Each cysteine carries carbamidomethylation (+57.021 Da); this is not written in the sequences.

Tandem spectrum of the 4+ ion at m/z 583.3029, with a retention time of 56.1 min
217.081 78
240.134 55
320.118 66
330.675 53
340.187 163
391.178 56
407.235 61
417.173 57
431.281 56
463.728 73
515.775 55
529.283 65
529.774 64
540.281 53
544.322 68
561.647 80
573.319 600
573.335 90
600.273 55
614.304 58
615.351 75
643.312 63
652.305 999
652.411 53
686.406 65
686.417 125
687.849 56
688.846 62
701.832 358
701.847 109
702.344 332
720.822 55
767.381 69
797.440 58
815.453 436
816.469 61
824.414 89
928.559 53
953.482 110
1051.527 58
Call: HDHRLPIGMMDVIEIPEISK 90%
Theoretical neutral mass: 2329.1923 Da; Matched intensity: 53%; Backbone bonds with an ion: 5 of 19; Organism: Candidatus Lokiarchaeum
Peak annotations:
340.187 → int EIP
573.319 → y5
643.312 → b11-H2O++
652.305 → b11++
686.406 → y6
701.832 → b12++
797.440 → y7-H2O
815.453 → y7

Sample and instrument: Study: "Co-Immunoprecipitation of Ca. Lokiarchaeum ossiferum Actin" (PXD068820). The sample analysed here came from Candidatus Lokiarchaeum ossiferum. Sample details: material: formaldehyde-crosslinked cell lysate; treatment: IgG beads (control); extract: immunoprecipitation, on-bead digest. Proteolytic enzyme: trypsin. Spectrometer: timsTOF HT.